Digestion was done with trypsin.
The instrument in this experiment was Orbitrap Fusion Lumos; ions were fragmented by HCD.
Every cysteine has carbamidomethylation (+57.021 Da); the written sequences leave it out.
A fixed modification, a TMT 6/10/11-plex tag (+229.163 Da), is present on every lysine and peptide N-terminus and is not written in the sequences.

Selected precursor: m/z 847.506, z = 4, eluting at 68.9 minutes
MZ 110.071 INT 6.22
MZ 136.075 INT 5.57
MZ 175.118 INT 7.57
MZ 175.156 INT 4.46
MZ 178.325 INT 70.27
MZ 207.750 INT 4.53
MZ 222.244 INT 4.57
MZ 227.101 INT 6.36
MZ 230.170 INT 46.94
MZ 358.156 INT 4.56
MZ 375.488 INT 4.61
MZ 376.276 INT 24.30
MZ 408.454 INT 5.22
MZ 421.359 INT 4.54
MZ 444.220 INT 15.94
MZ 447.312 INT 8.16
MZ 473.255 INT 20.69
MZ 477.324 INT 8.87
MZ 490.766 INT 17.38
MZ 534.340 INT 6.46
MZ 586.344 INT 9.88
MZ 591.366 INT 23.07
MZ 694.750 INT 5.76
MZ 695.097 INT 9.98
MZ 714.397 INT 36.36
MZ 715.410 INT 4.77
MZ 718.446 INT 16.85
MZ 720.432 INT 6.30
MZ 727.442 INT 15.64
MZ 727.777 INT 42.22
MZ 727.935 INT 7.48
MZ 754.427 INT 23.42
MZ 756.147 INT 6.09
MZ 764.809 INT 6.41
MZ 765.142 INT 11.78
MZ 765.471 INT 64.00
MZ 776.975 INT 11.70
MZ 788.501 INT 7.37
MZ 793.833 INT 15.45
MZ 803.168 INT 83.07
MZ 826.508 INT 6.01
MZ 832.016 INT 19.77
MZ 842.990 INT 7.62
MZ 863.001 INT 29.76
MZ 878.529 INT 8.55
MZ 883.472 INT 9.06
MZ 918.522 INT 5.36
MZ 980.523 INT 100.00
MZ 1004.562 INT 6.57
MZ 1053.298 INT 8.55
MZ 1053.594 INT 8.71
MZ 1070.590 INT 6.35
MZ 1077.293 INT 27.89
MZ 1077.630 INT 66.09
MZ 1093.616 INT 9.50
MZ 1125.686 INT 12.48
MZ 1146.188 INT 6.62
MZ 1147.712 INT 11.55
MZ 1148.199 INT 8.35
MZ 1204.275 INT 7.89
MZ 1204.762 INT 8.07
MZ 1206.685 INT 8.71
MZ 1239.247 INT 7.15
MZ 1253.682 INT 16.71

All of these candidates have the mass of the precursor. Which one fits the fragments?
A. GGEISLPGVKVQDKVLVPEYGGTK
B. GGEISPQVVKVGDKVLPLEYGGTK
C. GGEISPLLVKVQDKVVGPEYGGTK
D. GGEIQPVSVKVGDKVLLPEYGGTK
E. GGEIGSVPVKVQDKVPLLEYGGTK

Which one? D, GGEIQPVSVKVGDKVLLPEYGGTK.

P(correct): 99%
Fragment annotation:
- imm. Y, 136.075
- PE internal, 227.101
- cleaved tag, 230.170
- y1, 376.276
- b3, 473.255
- y2, 477.324
- y7++, 490.766
- y3, 534.340
- b4, 586.344
- y4, 591.366
- b14+++, 694.750
- b5, 714.397
- b10-H2O++, 718.446
- b10++, 727.442
- b15+++, 727.777
- y5, 754.427
- b16+++, 765.471
- b11++, 776.975
- b17+++, 803.168
- y17+++, 826.508
- y11++, 832.016
- b13++, 863.001
- b19+++, 878.529
- y6, 883.472
- y7, 980.523
- y8, 1093.616
- y15++, 1146.188
- b16++, 1147.712
- y9, 1206.685
- y17++, 1239.247